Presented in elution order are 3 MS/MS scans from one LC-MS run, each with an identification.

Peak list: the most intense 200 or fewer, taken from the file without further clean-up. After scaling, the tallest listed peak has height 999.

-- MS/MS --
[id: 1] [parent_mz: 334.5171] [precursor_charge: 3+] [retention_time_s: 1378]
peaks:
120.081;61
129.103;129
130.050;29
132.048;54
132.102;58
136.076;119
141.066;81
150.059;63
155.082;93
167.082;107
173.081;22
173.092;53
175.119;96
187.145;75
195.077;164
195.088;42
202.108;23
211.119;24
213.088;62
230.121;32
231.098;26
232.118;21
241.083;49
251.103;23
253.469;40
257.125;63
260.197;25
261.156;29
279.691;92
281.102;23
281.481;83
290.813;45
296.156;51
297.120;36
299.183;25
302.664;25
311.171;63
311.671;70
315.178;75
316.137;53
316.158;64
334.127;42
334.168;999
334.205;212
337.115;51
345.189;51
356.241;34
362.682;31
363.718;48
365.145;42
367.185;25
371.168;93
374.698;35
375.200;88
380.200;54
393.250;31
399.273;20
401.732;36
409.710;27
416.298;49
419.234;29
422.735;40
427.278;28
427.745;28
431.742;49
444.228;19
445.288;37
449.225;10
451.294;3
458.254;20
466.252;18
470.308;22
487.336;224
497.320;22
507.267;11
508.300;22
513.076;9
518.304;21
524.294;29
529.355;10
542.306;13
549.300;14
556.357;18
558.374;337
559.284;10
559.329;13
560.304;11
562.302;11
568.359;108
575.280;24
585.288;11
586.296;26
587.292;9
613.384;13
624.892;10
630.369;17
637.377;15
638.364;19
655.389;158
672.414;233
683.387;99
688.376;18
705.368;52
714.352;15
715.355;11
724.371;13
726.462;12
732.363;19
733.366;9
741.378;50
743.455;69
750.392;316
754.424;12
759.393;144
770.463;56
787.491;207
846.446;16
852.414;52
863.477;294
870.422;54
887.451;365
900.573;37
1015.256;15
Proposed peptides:
* EEANAARKL, almost certain
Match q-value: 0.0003
Explained peaks:
ion	m/z
y1+	132.102
a2+	231.098
b2-H2O+	241.083
int. ANA	257.125
y2+	260.197
y5++	279.691
int. AAR	299.183
int. ARK	356.241
y7-NH3++	363.718
y3-NH3+	399.273
y3+	416.298
int. AARK	427.278
y8-H2O++	427.745
y4-NH3+	470.308
y4+	487.336
y5+	558.374
y6-NH3+	655.389
y6+	672.414
y7+	743.455

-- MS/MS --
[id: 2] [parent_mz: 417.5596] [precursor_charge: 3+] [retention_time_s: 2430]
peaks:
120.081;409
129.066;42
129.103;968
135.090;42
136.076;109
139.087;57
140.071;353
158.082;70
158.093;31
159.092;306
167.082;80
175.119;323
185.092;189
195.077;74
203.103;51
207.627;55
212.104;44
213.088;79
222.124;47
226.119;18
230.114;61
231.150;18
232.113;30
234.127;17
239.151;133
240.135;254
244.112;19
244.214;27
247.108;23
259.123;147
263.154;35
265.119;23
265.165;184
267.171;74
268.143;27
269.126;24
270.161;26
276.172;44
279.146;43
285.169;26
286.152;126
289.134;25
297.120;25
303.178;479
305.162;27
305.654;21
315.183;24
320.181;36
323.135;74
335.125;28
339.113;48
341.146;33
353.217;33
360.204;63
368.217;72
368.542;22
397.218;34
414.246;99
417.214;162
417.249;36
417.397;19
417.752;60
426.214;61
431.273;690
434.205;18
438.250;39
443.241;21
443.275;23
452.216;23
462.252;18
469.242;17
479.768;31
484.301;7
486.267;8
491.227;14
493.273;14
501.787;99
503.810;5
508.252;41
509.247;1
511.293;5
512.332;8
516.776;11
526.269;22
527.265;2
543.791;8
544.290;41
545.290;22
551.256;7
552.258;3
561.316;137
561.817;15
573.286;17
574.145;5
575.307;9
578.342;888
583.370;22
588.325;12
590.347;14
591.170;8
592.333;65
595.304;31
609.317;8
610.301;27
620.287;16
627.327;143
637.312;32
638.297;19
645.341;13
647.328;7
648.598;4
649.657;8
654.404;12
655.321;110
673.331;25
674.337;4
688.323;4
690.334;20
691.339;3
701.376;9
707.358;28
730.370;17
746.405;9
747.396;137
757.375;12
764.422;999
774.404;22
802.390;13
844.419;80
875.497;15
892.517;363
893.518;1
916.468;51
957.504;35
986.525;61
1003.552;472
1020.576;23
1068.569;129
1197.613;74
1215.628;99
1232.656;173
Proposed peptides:
* ETQKWFKQR, almost certain
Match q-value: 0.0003
Explained peaks:
ion	m/z
immonium F	120.081
y1-NH3+	158.093
immonium W	159.092
y1+	175.119
a2+	203.103
y3-NH3++	207.627
int. TQ-H2O	212.104
b2-H2O+	213.088
int. TQ	230.114
int. FK	276.172
y2-H2O+	285.169
y2-NH3+	286.152
y2+	303.178
int. KW	315.183
b3-H2O+	341.146
y3-NH3+	414.246
y3+	431.273
y6-NH3++	438.250
int. QKW	443.241
int. KWF	462.252
b4-H2O+	469.242
int. TQKW	544.290
int. TQKW M+1	545.290
y8++	561.316
y8++ M+1	561.817
y4+	578.342
int. KWFK	590.347
a5+	645.341
b5-H2O+	655.321
b5+	673.331
b5+ M+1	674.337
y5-NH3+	747.396
y5+	764.422
b6-H2O+	802.390
y6-NH3+	875.497
y6+	892.517
y6+ M+1	893.518
y7-NH3+	1003.552
y7+	1020.576

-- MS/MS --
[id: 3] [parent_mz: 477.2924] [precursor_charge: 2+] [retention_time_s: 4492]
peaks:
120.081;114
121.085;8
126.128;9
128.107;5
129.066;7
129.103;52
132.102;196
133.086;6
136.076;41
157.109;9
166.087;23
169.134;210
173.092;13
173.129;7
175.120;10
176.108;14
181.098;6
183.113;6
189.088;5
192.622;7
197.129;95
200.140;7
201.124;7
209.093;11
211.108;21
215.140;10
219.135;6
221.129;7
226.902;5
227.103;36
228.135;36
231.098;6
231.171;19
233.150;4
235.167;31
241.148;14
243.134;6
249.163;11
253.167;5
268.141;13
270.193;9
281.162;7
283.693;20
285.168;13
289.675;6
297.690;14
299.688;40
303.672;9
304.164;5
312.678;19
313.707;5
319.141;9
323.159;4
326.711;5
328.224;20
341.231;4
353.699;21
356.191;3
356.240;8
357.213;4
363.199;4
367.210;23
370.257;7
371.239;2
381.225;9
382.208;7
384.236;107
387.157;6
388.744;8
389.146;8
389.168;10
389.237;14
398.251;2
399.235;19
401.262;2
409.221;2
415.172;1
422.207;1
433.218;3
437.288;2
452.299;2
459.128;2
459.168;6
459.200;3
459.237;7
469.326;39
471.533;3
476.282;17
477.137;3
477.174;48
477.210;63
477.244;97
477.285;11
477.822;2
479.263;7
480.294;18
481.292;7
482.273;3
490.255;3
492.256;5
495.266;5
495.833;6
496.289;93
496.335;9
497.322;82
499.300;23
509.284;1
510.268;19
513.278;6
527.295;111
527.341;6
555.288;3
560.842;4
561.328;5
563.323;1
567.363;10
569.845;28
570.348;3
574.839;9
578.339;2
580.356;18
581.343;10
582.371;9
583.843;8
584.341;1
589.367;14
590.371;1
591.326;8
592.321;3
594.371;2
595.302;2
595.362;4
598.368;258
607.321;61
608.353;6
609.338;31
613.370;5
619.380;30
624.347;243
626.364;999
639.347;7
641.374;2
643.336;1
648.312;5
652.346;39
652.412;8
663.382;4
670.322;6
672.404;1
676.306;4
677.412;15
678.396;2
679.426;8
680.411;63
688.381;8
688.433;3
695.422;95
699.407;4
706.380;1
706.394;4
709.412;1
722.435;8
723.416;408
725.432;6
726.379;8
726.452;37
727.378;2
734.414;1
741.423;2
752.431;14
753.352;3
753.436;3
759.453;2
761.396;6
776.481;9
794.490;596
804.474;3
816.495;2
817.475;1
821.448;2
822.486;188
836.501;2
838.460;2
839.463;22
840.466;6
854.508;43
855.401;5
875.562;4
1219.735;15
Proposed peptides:
* VQRLEPVI, almost certain
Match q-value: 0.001
Explained peaks:
ion	m/z
y1+	132.102
int. PV-CO	169.134
int. PV	197.129
a2+	200.140
int. EP-H2O	209.093
b2-NH3+	211.108
int. LE-CO	215.140
int. EP	227.103
b2+	228.135
y2+	231.171
int. LE	243.134
b4++	249.163
int. RL	270.193
int. QR	285.168
y3+	328.224
b6-NH3++	353.699
a3+	356.240
b3-NH3+	367.210
int. RLE-H2O	381.225
b3+	384.236
int. QRL	398.251
int. RLE	399.235
a4+	469.326
b4-NH3+	480.294
int. RLEP	496.289
b4+	497.322
int. QRLE	527.295
a5+	598.368
b5-H2O+	608.353
b5-NH3+	609.338
b5+	626.364
a6+	695.422
b6-NH3+	706.394
b6+	723.416
y6+	726.452
a7+	794.490
b7-H2O+	804.474
b7+	822.486
y7-H2O+	836.501
y7+	854.508

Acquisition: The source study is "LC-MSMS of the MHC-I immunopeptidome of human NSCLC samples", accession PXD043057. Organism: Homo sapiens. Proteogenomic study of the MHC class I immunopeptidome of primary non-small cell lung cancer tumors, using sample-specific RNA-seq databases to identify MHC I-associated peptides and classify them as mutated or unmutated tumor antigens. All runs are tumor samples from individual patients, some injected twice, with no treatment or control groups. Frozen tumor tissue homogenized in CHAPS lysis buffer; MHC I complexes immunoprecipitated with W6/32 antibody beads, acid-eluted, peptides desalted on C18 stage tips; label-free nanoLC-MS/MS (C18, positive mode) on Q Exactive HF or Orbitrap Exploris 480. Experimental condition: material: lung tumor tissue; clinical group: non-small cell lung carcinoma; extract: MHC class I immunoprecipitation (W6/32), eluted peptides. The workflow contained no protease digestion step.